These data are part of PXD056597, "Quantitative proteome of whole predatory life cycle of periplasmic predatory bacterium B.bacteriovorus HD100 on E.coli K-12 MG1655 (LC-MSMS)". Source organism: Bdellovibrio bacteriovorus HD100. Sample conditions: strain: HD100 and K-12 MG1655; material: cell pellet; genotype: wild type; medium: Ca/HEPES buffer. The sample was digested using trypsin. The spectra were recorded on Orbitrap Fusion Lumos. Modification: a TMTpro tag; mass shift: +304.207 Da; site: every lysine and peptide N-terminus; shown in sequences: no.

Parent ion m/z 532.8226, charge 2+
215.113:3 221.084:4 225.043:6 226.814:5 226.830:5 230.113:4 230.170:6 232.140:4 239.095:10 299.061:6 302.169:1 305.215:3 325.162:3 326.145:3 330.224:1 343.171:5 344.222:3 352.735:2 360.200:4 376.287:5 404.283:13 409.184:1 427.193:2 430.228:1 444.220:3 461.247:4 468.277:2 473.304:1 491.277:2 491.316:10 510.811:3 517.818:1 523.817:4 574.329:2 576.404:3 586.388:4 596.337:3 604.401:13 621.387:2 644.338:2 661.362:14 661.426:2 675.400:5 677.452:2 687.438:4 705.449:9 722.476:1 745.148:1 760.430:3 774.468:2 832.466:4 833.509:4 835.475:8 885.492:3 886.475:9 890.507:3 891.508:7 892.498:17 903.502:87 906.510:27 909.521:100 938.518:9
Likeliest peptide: VSLTQGR
Confidence: high
Formula: C39[13C]7H82N12[15N]2O14; Precursor mass error: -0.4 ppm; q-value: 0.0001; Organism: Bdellovibrio bacteriovorus; Observed mass: 1063.631 Da
Fragment ions: {"y2": 232.140, "y3": 360.200, "y4": 461.247, "y5": 574.329, "y6": 661.362, "b1": 404.283, "b2": 491.316, "b3": 604.401, "b4": 705.449, "b5": 833.509, "y2-NH3": 215.113, "y3-NH3": 343.171, "y4-NH3": 444.220, "y6-NH3": 644.338, "b2-H2O": 473.304, "b3-H2O": 586.388, "b4-H2O": 687.438, "a1": 376.287, "a3": 576.404, "a4": 677.452, "parent-H2O^2": 523.817, "internal-SLT": 302.169, "internal-SLTQ": 430.228, "cleaved tag": 305.215}